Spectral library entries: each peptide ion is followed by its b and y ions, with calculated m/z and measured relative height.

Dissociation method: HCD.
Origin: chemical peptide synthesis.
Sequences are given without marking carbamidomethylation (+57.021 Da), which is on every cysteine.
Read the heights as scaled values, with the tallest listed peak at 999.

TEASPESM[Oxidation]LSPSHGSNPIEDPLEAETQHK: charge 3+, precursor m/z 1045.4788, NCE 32
147.1128 / 62 (y1); 231.0975 / 937 (b2); 284.1717 / 196 (y2); 302.1347 / 438 (b3)
389.1667 / 170 (b4); 412.2303 / 42 (y3); 513.2780 / 172 (y4); 526.7722 / 173 (y9(2+))
642.3206 / 77 (y5); 713.3577 / 277 (y6); 753.8754 / 151 (y13(2+)); 814.8465 / 55 (b16(2+))
842.4003 / 206 (y7); 951.4531 / 142 (y17(2+)); 955.4843 / 103 (y8); 1043.4955 / 356 (y19(2+))
1052.5371 / 999 (y9); 1087.0115 / 172 (y20(2+)); 1143.5535 / 105 (y21(2+)); 1167.5641 / 324 (y10)
1217.0712 / 68 (y22(2+)); 1260.5872 / 119 (y23(2+)); 1296.6067 / 335 (y11); 1373.6349 / 331 (y25(2+))
1417.1509 / 65 (y26(2+)); 1452.6694 / 70 (y27(2+)); 1506.7434 / 194 (y13); 1628.6857 / 70 (b16)

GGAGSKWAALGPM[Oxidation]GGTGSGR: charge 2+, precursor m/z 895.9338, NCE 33
175.1190 / 146 (y1); 243.1088 / 100 (b4); 330.1408 / 309 (b5); 458.2358 / 241 (b6)
591.2845 / 213 (y7); 644.3151 / 480 (b7); 715.3522 / 285 (b8); 731.3670 / 165 (y15(2+))
786.3893 / 259 (b9); 835.3727 / 338 (y9); 892.3942 / 999 (y10); 899.4734 / 331 (b10)
1005.4782 / 519 (y11); 1076.5153 / 497 (y12); 1147.5525 / 709 (y13); 1333.6317 / 474 (y14)

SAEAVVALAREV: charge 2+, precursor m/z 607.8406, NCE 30
118.0863 / 14 (y1); 159.0764 / 296 (b2); 247.1288 / 18 (y2); 288.1190 / 366 (b3)
359.1561 / 605 (b4); 379.2320 / 7 (y7(2+)); 403.2299 / 123 (y3); 458.2245 / 311 (b5)
474.2671 / 277 (y4); 484.7798 / 5 (b10(2+)); 557.2930 / 65 (b6); 587.3511 / 308 (y5)
628.3301 / 45 (b7); 658.3882 / 707 (y6); 741.4141 / 12 (b8); 757.4567 / 999 (y7)
812.4512 / 4 (b9); 856.5251 / 305 (y8); 927.5622 / 187 (y9); 968.5524 / 51 (b10)
1056.6047 / 59 (y10); 1097.5950 / 16 (b11)

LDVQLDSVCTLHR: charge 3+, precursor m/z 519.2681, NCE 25
175.1190 / 97 (y1); 229.1183 / 551 (b2); 312.1779 / 79 (y2); 328.1867 / 55 (b3)
436.7240 / 76 (y7(2+)); 456.2453 / 146 (b4); 494.2375 / 303 (y8(2+)); 526.3096 / 123 (y4)
550.7795 / 549 (y9(2+)); 614.8088 / 499 (y10(2+)); 664.3430 / 999 (y11(2+)); 686.3403 / 237 (y5)
721.8564 / 743 (y12(2+))

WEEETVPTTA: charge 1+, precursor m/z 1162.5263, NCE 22
389.2031 / 391 (y4); 445.1718 / 43 (b3); 488.2715 / 71 (y5); 574.2144 / 58 (b4)
675.2620 / 115 (b5); 774.3304 / 999 (b6)

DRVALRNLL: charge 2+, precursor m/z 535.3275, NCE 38
132.1019 / 91 (y1); 221.6241 / 5 (b4(2+)); 245.1860 / 59 (y2); 272.1353 / 157 (b2)
356.2166 / 252 (b6(2+)); 359.2289 / 7 (y3); 371.2037 / 35 (b3); 413.2381 / 156 (b7(2+))
442.2408 / 152 (b4); 477.8140 / 999 (y8(2+)); 515.3300 / 95 (y4); 555.3250 / 190 (b5)
628.4141 / 109 (y5); 699.4512 / 363 (y6); 711.4260 / 16 (b6); 798.5196 / 310 (y7)
825.4689 / 4 (b7); 938.5530 / 4 (b8)

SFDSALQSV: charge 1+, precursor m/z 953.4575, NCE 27
118.0863 / 57 (y1); 205.1183 / 27 (y2); 235.1077 / 79 (b2); 333.1768 / 436 (y3)
350.1347 / 273 (b3); 437.1667 / 200 (b4); 446.2609 / 257 (y4); 508.2038 / 999 (b5)
517.2980 / 50 (y5); 604.3301 / 44 (y6); 621.2878 / 881 (b6); 719.3570 / 32 (y7)
749.3464 / 465 (b7); 836.3785 / 311 (b8); 866.4254 / 6 (y8)

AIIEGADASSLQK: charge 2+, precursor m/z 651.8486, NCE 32
147.1128 / 51 (y1); 185.1284 / 763 (b2); 275.1714 / 104 (y2); 298.2125 / 220 (b3)
388.2554 / 78 (y3); 427.2551 / 42 (b4); 475.2875 / 149 (y4); 484.2766 / 13 (b5)
503.2460 / 9 (y10(2+)); 559.7880 / 50 (y11(2+)); 562.3195 / 173 (y5); 616.3301 / 12 (y12(2+))
633.3566 / 217 (y6); 670.3406 / 7 (b7); 741.3777 / 10 (b8); 748.3835 / 257 (y7)
819.4207 / 153 (y8); 828.4098 / 8 (b9); 876.4421 / 999 (y9); 1005.4847 / 697 (y10)
1118.5688 / 358 (y11)

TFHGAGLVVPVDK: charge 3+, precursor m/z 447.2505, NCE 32
147.1128 / 130 (y1); 229.6341 / 273 (y4(2+)); 249.1234 / 9 (b2); 262.1397 / 592 (y2)
279.1683 / 25 (y5(2+)); 342.6768 / 20 (b7(2+)); 361.2082 / 153 (y3); 386.1823 / 106 (b3)
392.2110 / 7 (b8(2+)); 443.2037 / 45 (b4); 458.2609 / 999 (y4); 490.2716 / 6 (b10(2+))
514.2408 / 66 (b5); 557.3293 / 212 (y5); 571.2623 / 233 (b6); 684.3464 / 565 (b7)
783.4148 / 313 (b8); 882.4832 / 13 (b9)

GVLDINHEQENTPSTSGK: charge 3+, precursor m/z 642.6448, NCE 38
147.1128 / 308 (y1); 157.0972 / 440 (b2); 204.1343 / 265 (y2); 288.6530 / 76 (y6(2+))
291.1663 / 419 (y3); 385.2082 / 60 (b4); 392.2140 / 254 (y4); 479.2460 / 230 (y5)
576.2988 / 999 (y6); 657.7997 / 105 (y12(2+)); 677.3464 / 171 (y7); 714.8211 / 73 (y13(2+))
791.3893 / 106 (y8); 828.8766 / 80 (y15(2+)); 920.4319 / 65 (y9); 1048.4906 / 62 (y10)
1177.5331 / 125 (y11)

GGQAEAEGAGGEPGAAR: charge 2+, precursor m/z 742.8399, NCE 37
115.0502 / 124 (b2); 175.1190 / 210 (y1); 243.1088 / 523 (b3); 246.1561 / 48 (y2)
314.1459 / 217 (b4); 317.1932 / 34 (y3); 443.1885 / 72 (b5); 471.2674 / 970 (y5)
514.2256 / 38 (b6); 600.3100 / 70 (y6); 657.3315 / 115 (y7); 714.3529 / 562 (y8)
785.3900 / 230 (y9); 842.4115 / 999 (y10); 971.4541 / 533 (y11); 1042.4912 / 657 (y12)
1171.5338 / 282 (y13); 1242.5709 / 132 (y14)

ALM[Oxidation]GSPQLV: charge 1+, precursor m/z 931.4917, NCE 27
231.1703 / 3 (y2); 332.1638 / 23 (b3); 359.2289 / 17 (y3); 389.1853 / 10 (b4)
456.2816 / 999 (y4); 476.2173 / 168 (b5); 543.3137 / 43 (y5); 573.2701 / 22 (b6)
600.3351 / 36 (y6); 701.3287 / 132 (b7); 747.3705 / 50 (y7); 814.4128 / 239 (b8)
860.4546 / 7 (y8)